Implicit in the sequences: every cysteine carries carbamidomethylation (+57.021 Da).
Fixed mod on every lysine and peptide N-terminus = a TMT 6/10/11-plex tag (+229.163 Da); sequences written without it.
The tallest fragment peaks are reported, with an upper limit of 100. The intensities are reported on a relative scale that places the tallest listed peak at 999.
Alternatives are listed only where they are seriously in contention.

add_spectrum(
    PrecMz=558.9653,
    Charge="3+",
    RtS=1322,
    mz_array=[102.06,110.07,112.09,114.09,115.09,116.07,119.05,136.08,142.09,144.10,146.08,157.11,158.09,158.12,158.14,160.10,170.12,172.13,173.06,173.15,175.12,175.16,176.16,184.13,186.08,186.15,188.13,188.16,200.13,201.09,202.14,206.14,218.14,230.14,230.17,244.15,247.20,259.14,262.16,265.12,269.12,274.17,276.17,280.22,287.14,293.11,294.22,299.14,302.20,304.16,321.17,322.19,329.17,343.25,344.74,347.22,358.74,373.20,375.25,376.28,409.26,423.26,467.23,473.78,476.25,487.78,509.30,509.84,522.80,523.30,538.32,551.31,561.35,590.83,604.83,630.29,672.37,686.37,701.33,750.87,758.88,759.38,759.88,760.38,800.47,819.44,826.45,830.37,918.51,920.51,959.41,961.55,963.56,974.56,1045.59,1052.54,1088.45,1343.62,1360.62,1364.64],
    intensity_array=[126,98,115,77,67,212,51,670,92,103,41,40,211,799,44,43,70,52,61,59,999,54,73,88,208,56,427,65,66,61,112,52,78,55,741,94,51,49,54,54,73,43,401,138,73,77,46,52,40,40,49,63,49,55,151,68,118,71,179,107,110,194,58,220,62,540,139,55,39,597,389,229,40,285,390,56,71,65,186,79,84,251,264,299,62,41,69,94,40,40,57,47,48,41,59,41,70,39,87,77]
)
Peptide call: KEEEAYYER
How sure: 99%
Theoretical neutral mass: 1673.8666 Da; Bond coverage: 8 of 8; Protein match: Pre-mRNA-splicing factor 18 (Prpf18, Q8BM39); Species: Mus musculus
Peaks accounted for:
175.12  y1
230.17  whole tag
136.08  imm. Y
523.30  b5^2
487.78  b4^2
604.83  b6^2
158.09  y1-NH3
423.26  b3^2
701.33  y5
102.06  imm. E
358.74  b2^2
112.09  imm. R-NH3
830.37  y6
287.14  y2-NH3
1088.45  y8
686.37  b7^2
1045.59  b5
467.23  y3
959.41  y7
630.29  y4
294.22  b1^2
974.56  b4
304.16  y2
157.11  y1-H2O

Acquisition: The sample was sourced from Mus musculus. The sample: strain: C57BL/6 background; material: tibialis anterior muscle; health: mixed: healthy and Duchenne muscular dystrophy models; multiplexed genotypes: wild type, mdx, mdx52 (3 mice each); fraction: IEF fraction 49. Protease: trypsin. Fragmentation: HCD; instrument: Q Exactive.